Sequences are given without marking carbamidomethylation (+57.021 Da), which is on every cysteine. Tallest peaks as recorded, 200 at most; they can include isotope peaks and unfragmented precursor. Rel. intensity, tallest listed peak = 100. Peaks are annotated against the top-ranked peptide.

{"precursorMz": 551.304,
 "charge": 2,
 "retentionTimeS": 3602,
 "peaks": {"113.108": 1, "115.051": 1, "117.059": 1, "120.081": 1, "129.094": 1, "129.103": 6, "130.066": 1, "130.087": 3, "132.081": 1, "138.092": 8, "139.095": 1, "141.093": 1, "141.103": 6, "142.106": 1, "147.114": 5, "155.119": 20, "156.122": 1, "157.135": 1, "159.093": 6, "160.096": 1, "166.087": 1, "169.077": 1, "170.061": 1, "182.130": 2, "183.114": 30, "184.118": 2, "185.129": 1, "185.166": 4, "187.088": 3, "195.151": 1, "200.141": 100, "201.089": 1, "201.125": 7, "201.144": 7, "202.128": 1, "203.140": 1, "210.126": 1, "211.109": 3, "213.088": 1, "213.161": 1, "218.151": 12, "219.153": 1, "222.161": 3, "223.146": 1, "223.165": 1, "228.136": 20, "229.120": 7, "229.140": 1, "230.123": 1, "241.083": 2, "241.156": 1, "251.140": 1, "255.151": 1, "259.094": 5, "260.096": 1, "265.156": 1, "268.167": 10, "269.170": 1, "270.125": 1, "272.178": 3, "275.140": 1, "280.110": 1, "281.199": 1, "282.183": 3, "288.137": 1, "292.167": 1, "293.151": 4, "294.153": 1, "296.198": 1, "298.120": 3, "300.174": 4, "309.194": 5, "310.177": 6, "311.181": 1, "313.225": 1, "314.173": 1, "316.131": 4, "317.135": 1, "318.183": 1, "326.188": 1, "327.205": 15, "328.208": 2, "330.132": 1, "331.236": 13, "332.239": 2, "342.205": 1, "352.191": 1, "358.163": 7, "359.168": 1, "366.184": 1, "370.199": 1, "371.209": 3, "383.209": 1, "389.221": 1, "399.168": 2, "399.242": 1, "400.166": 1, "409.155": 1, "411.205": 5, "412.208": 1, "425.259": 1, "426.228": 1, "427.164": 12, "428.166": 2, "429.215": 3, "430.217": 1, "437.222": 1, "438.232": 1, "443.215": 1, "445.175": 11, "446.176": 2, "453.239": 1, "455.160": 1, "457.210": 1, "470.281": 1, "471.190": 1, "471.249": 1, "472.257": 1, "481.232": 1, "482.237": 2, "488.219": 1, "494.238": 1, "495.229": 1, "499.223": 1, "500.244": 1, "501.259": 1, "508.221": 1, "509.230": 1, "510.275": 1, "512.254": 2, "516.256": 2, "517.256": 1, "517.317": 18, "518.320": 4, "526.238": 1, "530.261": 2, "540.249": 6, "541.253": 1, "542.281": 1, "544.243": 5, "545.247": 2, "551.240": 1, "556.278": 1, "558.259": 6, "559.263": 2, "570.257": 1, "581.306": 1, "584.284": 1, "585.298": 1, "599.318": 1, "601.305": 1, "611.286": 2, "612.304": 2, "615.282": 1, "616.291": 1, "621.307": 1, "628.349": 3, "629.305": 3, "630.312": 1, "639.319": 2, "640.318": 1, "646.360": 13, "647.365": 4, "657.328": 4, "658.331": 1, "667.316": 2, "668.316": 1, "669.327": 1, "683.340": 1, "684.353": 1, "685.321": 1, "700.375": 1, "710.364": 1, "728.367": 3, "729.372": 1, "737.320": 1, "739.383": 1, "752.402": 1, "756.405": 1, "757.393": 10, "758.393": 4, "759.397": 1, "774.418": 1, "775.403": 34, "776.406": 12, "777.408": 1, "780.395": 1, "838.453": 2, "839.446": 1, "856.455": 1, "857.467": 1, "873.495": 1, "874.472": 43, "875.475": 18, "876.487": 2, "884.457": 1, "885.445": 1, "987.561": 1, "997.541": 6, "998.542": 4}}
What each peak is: 129.103 y1-H2O, 130.087 y1-NH3, 147.114 y1, 157.135 internal LA-CO, 159.093 immonium W, 160.096 immonium W 13C, 185.129 internal LA, 185.166 internal LV-CO, 200.141 a2, 201.125 y2-NH3, 201.144 a2 13C, 202.128 y2-NH3 13C, 210.126 b2-H2O, 211.109 b2-NH3, 213.161 internal LV, 218.151 y2, 219.153 y2 13C, 228.136 b2, 229.120 internal VQ[Deamidated], 229.140 b2 13C, 230.123 internal VQ[Deamidated] 13C, 241.083 internal Q[Deamidated]E-H2O, 259.094 internal Q[Deamidated]E, 260.096 internal Q[Deamidated]E 13C, 272.178 internal WL-CO, 288.137 internal EW-CO, 298.120 internal EW-H2O, 300.174 internal WL, 309.194 b3-H2O, 310.177 b3-NH3, 311.181 b3-NH3 13C, 313.225 y3-H2O, 316.131 internal EW, 317.135 internal EW 13C, 327.205 b3, 328.208 b3 13C, 331.236 y3, 332.239 y3 13C, 342.205 internal LVQ[Deamidated], 358.163 internal VQ[Deamidated]E, 359.168 internal VQ[Deamidated]E 13C, 371.209 internal WLA, 411.205 internal EWL-H2O, 412.208 internal EWL-H2O 13C, 427.164 internal Q[Deamidated]EW-H2O, 428.166 internal Q[Deamidated]EW-H2O 13C, 429.215 internal EWL, 430.217 internal EWL 13C, 445.175 internal Q[Deamidated]EW, 446.176 internal Q[Deamidated]EW 13C, 471.249 internal LVQ[Deamidated]E, 517.317 y4, 518.320 y4 13C, 544.243 internal VQ[Deamidated]EW, 545.247 internal VQ[Deamidated]EW 13C, 558.259 internal Q[Deamidated]EWL, 559.263 internal Q[Deamidated]EWL 13C, 628.349 y5-H2O, 646.360 y5, 647.365 y5 13C, 757.393 y6-H2O, 758.393 y6-H2O 13C, 759.397 y6-H2O 13C2, 775.403 y6, 776.406 y6 13C, 777.408 y6 13C2, 856.455 y7-H2O, 874.472 y7, 875.475 y7 13C, 884.457 b7, 987.561 y8
Possible identities:
#1 NLVQ[Deamidated]EWLAK (prob. 0.99)
Modified residues: deamidation on Q4; Explained intensity: 71%; Observed mass: 1100.593 Da

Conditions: The sample originates from Homo sapiens. Enzyme used for proteolysis: trypsin. These are HCD spectra.